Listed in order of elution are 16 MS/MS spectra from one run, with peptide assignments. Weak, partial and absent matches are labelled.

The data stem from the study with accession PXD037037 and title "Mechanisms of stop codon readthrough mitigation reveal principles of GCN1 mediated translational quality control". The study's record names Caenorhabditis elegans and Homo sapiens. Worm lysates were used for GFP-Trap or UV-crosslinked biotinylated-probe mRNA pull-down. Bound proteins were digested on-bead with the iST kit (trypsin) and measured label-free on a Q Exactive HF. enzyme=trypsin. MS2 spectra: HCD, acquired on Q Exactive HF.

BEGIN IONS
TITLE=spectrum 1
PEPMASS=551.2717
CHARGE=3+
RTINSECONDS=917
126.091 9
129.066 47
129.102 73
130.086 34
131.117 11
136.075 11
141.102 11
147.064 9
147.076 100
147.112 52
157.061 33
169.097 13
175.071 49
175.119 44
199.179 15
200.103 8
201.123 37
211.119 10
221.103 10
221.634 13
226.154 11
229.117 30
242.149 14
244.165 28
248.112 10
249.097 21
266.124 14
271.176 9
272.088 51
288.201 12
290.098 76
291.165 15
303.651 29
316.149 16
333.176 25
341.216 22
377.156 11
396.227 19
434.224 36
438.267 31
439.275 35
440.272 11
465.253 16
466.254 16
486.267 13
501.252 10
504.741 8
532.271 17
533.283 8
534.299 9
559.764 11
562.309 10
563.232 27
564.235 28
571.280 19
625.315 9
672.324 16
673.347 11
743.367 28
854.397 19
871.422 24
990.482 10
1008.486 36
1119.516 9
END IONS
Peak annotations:
mz,ion
147.112,y1 +K
333.176,y3 +GE
434.224,y4 +T
571.280,y5 +H
672.324,y6 +T
743.367,y7 +A
871.422,y8 +Q
1008.486,y9 +H
504.741,y9(2+)
625.315,y11(2+) +IQ
175.071,b2 +SS
290.098,b3 +D
129.102,y1-H2O
130.086,y1-NH3
316.149,y3-NH3
854.397,y8-NH3
990.482,y9-H2O
1119.516,y10-NH3
559.764,y10-H2O(2+)
673.347,y12-NH3(2+)
157.061,b2-H2O
272.088,b3-H2O
147.076,a2
200.103,internal QA
201.123,internal DL-CO
229.117,internal DL
242.149,internal IQ
266.124,internal QH
Rank 1: SSDLIQHQATHTGEK
Reliability: 0.99

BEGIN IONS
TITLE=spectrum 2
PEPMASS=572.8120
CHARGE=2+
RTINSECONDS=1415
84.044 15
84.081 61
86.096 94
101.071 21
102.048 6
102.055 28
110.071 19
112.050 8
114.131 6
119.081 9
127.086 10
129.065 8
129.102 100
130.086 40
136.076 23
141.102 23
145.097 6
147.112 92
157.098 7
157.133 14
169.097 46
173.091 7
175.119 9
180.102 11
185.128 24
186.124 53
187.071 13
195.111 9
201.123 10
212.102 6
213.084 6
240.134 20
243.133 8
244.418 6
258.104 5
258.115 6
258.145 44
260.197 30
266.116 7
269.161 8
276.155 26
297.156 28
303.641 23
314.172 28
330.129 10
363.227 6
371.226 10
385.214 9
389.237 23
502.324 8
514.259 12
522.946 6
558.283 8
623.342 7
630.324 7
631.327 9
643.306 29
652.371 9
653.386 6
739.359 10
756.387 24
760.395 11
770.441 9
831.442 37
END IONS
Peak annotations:
mz,ion
147.112,y1 +K
276.155,y2 +E
389.237,y3 +L
502.324,y4 +I
760.395,y6 +EE
831.442,y7 +A
129.065,b2 +GA
385.214,b4 +K(+57.02)A
514.259,b5 +E
643.306,b6 +E
756.387,b7 +I
129.102,y1-H2O
130.086,y1-NH3
258.145,y2-H2O
371.226,y3-H2O
297.156,b3-NH3
739.359,b7-NH3
101.071,a2
243.133,internal EI
330.129,internal AEE
84.044,Imm-E-H2O
84.081,Imm-K-NH3
86.096,Imm-L/I
102.055,Imm-E
Rank 1: GAK(+57.02)AEEILEK
Reliability: 0.85

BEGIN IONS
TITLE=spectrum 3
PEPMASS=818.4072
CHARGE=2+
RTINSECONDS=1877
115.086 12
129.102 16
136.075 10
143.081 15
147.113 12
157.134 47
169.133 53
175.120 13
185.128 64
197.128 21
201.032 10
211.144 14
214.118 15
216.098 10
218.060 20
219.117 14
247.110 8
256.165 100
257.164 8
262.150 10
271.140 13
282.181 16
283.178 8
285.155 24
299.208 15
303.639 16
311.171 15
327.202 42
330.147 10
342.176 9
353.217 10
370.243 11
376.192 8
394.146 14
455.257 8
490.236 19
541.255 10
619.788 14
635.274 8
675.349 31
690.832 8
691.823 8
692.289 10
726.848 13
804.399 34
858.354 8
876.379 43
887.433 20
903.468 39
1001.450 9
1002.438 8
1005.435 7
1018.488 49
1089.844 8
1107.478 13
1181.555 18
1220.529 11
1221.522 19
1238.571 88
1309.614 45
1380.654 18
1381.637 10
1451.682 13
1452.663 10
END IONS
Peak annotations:
mz,ion
175.120,y1 +R
262.150,y2 +S
376.192,y3 +N
490.236,y4 +N
675.349,y5 +K(+57.02)
804.399,y6 +E
903.468,y7 +V
1018.488,y8 +D
1181.555,y9 +Y
1238.571,y10 +G
619.788,y10(2+)
1309.614,y11 +A
1380.654,y12 +A
690.832,y12(2+)
1451.682,y13 +A
185.128,b2 +AL
256.165,b3 +A
327.202,b4 +A
455.257,b6 +AG
1001.450,y8-NH3
157.134,a2
299.208,a4
115.086,internal AA-CO
143.081,internal AA
214.118,internal AAA
271.140,internal AAAG
136.075,Imm-Y
Rank 1: ALAAAGYDVEK(+57.02)NNSR
Reliability: 0.75

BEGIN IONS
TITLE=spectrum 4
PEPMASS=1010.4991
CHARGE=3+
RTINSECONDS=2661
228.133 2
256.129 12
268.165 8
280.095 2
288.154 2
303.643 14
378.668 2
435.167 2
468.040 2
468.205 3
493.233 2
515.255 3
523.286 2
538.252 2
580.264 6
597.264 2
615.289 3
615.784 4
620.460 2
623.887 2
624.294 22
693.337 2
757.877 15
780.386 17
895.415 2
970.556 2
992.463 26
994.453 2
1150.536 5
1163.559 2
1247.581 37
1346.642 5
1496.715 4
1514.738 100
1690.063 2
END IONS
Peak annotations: no ion series assigned
Rank 1: none found

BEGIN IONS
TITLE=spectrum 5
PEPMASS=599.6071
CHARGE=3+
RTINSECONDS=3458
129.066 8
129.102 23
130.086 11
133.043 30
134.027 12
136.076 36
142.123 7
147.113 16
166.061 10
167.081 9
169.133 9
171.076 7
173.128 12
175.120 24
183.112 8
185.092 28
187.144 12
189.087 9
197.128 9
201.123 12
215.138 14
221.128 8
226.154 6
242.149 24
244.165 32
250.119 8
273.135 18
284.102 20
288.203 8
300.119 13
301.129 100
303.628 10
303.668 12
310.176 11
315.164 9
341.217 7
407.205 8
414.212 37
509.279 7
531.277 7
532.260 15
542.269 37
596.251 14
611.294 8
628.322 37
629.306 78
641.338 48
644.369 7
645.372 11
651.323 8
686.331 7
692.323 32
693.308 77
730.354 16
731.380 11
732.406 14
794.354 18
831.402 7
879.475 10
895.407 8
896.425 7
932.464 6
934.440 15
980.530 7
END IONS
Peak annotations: no ion series assigned
Rank 1: unidentified

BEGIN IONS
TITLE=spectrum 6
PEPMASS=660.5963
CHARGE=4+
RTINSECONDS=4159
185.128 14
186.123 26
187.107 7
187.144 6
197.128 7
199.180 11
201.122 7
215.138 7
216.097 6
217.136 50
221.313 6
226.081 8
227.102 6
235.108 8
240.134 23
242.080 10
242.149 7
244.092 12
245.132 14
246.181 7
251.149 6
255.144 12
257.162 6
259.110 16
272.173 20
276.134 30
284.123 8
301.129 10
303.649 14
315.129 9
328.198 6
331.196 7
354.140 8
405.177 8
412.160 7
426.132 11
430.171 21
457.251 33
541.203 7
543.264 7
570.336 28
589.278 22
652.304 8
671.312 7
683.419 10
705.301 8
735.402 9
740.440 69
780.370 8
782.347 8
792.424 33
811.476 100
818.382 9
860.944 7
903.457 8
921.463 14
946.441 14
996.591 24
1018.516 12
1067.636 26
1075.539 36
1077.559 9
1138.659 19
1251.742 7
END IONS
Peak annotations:
mz,ion
272.173,y2 +PR
457.251,y4 +GQ
570.336,y5 +L
683.419,y6 +L
740.440,y7 +G
811.476,y8 +A
996.591,y9 +K(+57.02)
1067.636,y10 +A
1138.659,y11 +A
1251.742,y12 +L
276.134,b2 +FQ
405.177,b3 +E
705.301,b5 +YH
818.382,b6 +I
946.441,b7 +Q
255.144,y2-NH3
259.110,b2-NH3
185.128,internal AL
216.097,internal NE-CO
226.081,internal NE-H2O
242.149,internal IQ
244.092,internal NE
251.149,internal HI
257.162,internal AK(+57.02)
301.129,internal YH
315.129,internal NEA
328.198,internal AAK(+57.02)
412.160,internal EYH-H2O
430.171,internal EYH
Rank 1: FQEYHIQQNEALAAK(+57.02)AGLLGQPR
Reliability: 0.90

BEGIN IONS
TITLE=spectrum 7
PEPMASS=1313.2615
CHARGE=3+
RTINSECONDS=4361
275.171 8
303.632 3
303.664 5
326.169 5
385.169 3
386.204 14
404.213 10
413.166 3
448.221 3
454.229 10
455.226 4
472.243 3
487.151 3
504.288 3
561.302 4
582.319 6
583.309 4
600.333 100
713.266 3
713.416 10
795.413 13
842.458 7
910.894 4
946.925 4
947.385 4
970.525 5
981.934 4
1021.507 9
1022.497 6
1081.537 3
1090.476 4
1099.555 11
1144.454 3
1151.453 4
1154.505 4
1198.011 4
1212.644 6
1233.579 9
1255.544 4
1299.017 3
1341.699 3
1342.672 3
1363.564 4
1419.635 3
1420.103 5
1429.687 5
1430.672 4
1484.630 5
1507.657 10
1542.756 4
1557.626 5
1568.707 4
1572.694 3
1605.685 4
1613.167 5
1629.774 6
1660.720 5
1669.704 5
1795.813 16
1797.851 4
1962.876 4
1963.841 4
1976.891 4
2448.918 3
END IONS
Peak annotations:
mz,ion
275.171,y2 +QK
404.213,y3 +E
600.333,y5 +PV
713.416,y6 +I
842.458,y7 +E
970.525,y8 +Q
1099.555,y9 +E
1212.644,y10 +I
1341.699,y11 +E
1542.756,y13 +NS
1629.774,y14 +S
561.302,b5
795.413,b7 +PH
1021.507,b9 +PE
1233.579,b11 +PD
1507.657,b13 +C(+57.02)N
910.894,b16(2+) +PSE
1962.876,b18 +AA
981.934,b18(2+)
1154.505,b21(2+) +SEE
1198.011,b22(2+) +S
386.204,y3-H2O
582.319,y5-H2O
583.309,y5-NH3
1081.537,y9-H2O
1660.720,b30-NH3(2+)
326.169,internal PVE
385.169,internal PSEA
448.221,internal KN(+0.98)GF
454.229,internal PVEQ
Rank 1: LKN(+0.98)GFPHPEPDC(+57.02)NPSEAASEESNSEIEQEIPVEQK selected as M+1
Reliability: 0.90

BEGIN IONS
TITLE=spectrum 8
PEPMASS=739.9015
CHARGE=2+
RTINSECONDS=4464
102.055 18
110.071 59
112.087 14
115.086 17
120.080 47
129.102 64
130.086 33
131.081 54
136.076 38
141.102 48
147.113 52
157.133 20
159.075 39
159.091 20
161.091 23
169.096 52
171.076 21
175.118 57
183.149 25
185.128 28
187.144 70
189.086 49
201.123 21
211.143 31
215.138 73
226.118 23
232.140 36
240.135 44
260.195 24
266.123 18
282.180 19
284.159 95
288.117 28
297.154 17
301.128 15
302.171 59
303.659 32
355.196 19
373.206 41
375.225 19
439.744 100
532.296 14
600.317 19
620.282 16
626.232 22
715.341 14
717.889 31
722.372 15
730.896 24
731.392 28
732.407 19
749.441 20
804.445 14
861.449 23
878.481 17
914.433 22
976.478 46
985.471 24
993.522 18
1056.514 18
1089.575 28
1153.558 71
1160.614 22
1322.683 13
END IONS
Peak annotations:
mz,ion
175.118,y1 +R
232.140,y2 +G
749.441,y6
375.225,y6(2+)
878.481,y7 +E
439.744,y7(2+)
189.086,b2 +TS
302.171,b3 +L
373.206,b4 +A
532.296,y4-NH3
732.407,y6-NH3
861.449,y7-NH3
976.478,y8-NH3
1089.575,y9-NH3
1160.614,y10-NH3
171.076,b2-H2O
284.159,b3-H2O
355.196,b4-H2O
161.091,a2
730.896,parent-H2O(2+)
731.392,parent-NH3(2+)
102.055,Imm-E
112.087,Imm-R-NH3
120.080,Imm-F
Rank 1: TSLALDESLFR(+14.02)GR
Reliability: 0.85

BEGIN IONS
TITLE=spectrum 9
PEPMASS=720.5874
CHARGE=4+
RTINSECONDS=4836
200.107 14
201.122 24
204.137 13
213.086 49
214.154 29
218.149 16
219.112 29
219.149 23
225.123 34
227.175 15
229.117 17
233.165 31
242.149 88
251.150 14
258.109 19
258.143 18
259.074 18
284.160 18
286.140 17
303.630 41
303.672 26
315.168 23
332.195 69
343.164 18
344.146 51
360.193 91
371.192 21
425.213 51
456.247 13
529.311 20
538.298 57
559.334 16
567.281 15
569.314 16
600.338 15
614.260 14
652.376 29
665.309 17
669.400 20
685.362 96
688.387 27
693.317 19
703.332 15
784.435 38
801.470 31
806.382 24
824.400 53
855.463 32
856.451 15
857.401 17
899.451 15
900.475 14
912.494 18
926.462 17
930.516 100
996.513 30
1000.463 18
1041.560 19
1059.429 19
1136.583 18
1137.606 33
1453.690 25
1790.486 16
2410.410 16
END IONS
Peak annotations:
mz,ion
425.213,y3 +SYR
538.298,y4 +I
685.362,y5 +F
784.435,y6 +V
899.451,y7 +D
996.513,y8 +P
1453.690,y13
614.260,b5
824.400,b7 +PL
213.086,b2-CH4SO
259.074,b2-H2O
806.382,b7-H2O
Rank 1: EM(+15.99)LHSPLPC(+57.02)TGGKPSGDTPDVFISYR selected as M+2
Reliability: 0.90

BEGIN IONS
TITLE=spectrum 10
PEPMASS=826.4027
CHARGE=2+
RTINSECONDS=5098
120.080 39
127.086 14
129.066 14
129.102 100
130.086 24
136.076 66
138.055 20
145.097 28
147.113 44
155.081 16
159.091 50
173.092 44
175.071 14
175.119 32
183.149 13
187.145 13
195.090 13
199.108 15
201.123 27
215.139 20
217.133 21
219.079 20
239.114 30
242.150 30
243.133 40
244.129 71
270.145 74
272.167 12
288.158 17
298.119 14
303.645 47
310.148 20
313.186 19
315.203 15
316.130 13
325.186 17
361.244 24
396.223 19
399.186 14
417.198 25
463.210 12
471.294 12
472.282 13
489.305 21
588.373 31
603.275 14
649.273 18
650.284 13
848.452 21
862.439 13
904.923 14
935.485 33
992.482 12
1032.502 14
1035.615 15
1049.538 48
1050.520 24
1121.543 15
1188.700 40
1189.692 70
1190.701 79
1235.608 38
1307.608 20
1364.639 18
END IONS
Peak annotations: no ion series assigned
Rank 1: none found

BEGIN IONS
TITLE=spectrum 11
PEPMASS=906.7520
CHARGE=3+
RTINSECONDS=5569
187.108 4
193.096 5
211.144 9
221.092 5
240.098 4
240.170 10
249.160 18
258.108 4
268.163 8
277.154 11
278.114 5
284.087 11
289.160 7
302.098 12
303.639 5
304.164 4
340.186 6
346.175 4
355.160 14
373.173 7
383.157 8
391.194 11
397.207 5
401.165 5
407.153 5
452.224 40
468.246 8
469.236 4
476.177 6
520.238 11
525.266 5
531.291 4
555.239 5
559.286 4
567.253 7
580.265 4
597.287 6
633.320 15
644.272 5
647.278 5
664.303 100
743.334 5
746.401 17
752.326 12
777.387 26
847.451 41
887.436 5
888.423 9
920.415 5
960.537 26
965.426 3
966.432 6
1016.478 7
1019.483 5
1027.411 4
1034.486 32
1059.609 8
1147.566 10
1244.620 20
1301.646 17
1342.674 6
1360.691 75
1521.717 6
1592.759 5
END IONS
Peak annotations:
mz,ion
289.160,y2 +NR
452.224,y3 +Y
567.253,y4 +D
664.303,y5 +P
777.387,y6 +L
1034.486,y8 +EQ
1147.566,y9 +I
1244.620,y10 +P
1301.646,y11 +G
1521.717,y13 +GY
1592.759,y14 +A
277.154,b2 +YI
555.239,b4 +YD
1027.411,b8
647.278,y5-NH3
887.436,y7-H2O
888.423,y7-NH3
1016.478,y8-H2O
249.160,a2
193.096,internal GY-CO
211.144,internal PI
221.092,internal GY
240.098,internal EQ-H2O
258.108,internal EQ
268.163,internal GPI
278.114,internal YN
340.186,internal PIE
391.194,internal VAGY
397.207,internal GPIE
407.153,internal YDQ
468.246,internal PIEQ
520.238,internal IYDQ
Rank 1: YIYDQC(+57.02)P(+15.99)AVAGYGPIEQLPDYNR
Reliability: 0.70

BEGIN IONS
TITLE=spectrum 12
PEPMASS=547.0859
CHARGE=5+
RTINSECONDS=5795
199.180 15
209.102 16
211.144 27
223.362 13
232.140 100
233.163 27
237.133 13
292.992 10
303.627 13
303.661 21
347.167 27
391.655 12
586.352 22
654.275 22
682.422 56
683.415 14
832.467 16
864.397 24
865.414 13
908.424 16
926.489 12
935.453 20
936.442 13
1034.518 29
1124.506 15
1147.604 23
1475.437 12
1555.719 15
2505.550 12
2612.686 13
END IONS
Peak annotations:
mz,ion
232.140,y2 +GR
347.167,y3 +D
654.275,b6
935.453,b9 +PLA
1034.518,b10 +V
1147.604,b11 +L
Rank 1: DSSQVHPLAVLLLTDGDVHIRDDGR selected as M+3
Reliability: 0.90

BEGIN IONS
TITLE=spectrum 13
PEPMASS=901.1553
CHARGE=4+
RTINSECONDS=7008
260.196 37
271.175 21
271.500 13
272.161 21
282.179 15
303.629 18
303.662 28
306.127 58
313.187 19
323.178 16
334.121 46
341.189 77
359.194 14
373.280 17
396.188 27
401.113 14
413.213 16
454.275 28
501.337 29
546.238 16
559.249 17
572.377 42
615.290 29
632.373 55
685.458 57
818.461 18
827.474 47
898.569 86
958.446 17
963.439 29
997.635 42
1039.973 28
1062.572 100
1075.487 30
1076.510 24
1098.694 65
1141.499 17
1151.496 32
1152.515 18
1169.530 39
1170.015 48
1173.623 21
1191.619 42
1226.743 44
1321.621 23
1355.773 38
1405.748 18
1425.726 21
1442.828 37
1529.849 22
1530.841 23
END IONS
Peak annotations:
mz,ion
341.189,y3 +HGK
454.275,y4 +L
827.474,y7 +PYL
1173.623,y10 +FQA
1425.726,y12 +HD
958.446,y16(2+)
1039.973,y17(2+) +Y
1075.487,y18(2+) +A
1169.530,y20(2+) +GM
334.121,b2 +M(+15.99)W
615.290,b5 +PLA
963.439,b9
1151.496,b11 +MG
1321.621,b13 +LG
1152.515,b31(3+)
306.127,a2
282.179,internal PLA
Rank 1: M(+15.99)WPLAFGSGMGLGMAYSN(+0.98)C(+57.02)QHDFQAPYLLHGK
Reliability: 0.55
Alternatives: M(+15.99)WPLAFGSGMGLGMAYSNC(+57.02)Q(+0.98)HDFQAPYLLHGK (confidence 0.30)
Localization is not certain.

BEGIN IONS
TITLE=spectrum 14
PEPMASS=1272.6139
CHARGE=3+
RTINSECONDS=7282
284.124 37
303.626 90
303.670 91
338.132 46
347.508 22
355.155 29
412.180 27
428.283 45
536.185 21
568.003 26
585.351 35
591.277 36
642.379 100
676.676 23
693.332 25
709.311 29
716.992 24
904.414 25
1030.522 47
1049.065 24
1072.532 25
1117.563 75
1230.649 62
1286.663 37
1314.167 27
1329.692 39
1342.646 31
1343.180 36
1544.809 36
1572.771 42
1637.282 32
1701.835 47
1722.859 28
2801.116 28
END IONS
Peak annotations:
mz,ion
585.351,y5
642.379,y6 +G
1030.522,y10
1117.563,y11 +S
1230.649,y12 +L
1329.692,y13 +V
1544.809,y15 +SQ
1286.663,y23(2+)
1343.180,y24(2+) +L
1572.771,y28(2+)
1637.282,y29(2+) +E
1701.835,y30(2+) +E
284.124,b3 +GPE
412.180,b4 +Q
Rank 1: GPEQEEC(+57.02)EGLLQ(+0.98)QWREEGLSQVLSTASEGPLIDK selected as M+2
Reliability: 0.50
Alternatives: GPEQEEC(+57.02)EGLLQQ(+0.98)WREEGLSQVLSTASEGPLIDK selected as M+2 (confidence 0.35)

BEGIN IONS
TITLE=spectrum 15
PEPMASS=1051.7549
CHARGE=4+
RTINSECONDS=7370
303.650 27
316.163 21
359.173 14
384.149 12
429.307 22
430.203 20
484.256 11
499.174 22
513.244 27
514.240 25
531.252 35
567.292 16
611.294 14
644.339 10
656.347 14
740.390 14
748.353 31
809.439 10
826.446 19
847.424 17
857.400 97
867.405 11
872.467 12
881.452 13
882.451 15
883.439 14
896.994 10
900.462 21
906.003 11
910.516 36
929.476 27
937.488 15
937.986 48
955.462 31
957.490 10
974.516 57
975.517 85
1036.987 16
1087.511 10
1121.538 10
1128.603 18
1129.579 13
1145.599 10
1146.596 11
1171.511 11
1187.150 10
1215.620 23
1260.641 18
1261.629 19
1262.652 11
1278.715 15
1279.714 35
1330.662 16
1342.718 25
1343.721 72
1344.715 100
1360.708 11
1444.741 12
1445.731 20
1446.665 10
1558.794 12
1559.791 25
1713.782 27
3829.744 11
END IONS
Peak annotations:
mz,ion
611.294,y4
748.353,y5 +H
847.424,y6 +V
1128.603,y9 +PLA
1215.620,y10 +S
1330.662,y11 +D
1713.782,y15
857.400,y15(2+)
955.462,y17(2+) +PV
1036.987,y18(2+) +Y
1087.511,y19(2+) +T
359.173,b3 +MNI
656.347,b6 +PTV
826.446,b8 +GI
384.149,internal PGND
499.174,internal PGNDD
Rank 1: MNIPTVGIVDTNC(+57.02)NP(+15.99)C(+57.02)LITYPVPGNDDSPLAVHLYC(+57.02)R selected as M+2
Reliability: 0.85

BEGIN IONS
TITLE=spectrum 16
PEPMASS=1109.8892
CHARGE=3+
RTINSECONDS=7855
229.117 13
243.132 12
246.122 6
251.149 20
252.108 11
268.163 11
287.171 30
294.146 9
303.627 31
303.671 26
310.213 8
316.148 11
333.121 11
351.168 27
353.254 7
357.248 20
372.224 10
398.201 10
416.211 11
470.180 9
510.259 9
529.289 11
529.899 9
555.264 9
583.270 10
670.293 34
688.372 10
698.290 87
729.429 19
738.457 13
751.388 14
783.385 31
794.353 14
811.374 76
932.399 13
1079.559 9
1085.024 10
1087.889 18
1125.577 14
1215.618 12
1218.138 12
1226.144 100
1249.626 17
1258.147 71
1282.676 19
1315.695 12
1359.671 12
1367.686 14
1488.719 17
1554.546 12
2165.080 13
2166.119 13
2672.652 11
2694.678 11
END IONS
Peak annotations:
mz,ion
294.146,y2 +M(+15.99)K
351.168,y3 +G
1258.147,y23(2+)
229.117,b2 +DI
316.148,b3 +S
698.290,b6 +MNH
811.374,b7 +L
287.171,y3-CH4SO
416.211,y4-CH4SO
1226.144,y23-CH4SO(2+)
1249.626,y23-NH3(2+)
794.353,b7-NH3
1215.618,b22-NH3(2+)
670.293,a6
1087.889,parent-CH4SO(3+)
268.163,internal LPG
333.121,internal SMN
470.180,internal SMNH
Rank 1: DISMNHLPGLLTSLLGLRPEC(+57.02)EQSALEGM(+15.99)K selected as M+2
Reliability: 0.60